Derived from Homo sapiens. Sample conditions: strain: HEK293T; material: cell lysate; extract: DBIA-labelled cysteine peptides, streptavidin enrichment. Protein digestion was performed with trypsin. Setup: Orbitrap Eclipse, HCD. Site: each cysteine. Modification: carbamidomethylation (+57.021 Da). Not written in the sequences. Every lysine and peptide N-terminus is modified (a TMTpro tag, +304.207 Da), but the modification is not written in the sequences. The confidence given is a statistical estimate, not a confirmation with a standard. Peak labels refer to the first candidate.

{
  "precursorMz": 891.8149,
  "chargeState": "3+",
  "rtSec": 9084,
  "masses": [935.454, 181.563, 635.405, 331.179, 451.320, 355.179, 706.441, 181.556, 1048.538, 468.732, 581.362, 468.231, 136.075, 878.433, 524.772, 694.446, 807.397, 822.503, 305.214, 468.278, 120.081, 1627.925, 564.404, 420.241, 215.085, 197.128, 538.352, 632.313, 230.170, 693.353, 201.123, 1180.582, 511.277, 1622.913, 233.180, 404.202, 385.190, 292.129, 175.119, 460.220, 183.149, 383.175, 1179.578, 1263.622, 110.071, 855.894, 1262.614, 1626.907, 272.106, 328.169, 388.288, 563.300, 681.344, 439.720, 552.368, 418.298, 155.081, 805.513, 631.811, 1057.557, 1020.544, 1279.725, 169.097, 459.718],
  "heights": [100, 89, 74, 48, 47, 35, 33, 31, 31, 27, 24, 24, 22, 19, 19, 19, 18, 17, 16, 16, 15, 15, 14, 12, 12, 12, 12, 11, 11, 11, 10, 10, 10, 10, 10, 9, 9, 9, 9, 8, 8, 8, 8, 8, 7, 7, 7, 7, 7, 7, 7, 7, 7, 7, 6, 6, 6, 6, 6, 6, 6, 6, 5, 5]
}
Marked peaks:
y1: 451.320
y2: 538.352
y3: 635.405
y4: 706.441
y5: 805.513
b1: 420.241
b3: 693.353
b4: 807.397
b5: 878.433
b6: 935.454
b7: 1048.538
b8: 1179.578
b9-H2O: 1262.614
a7: 1020.544
cleaved tag: 305.214
b8 iso1: 1180.582
b9-H2O iso1: 1263.622
Sequence: DSWNAGIMTVMSALSVAPSK (prob. 99%)
Precursor mass error: +2.5 ppm
Share of listed intensity explained: 38%
Organism: Homo sapiens
Observed mass: 2672.423 Da
Order taken from the database: S2-W3, T9-S15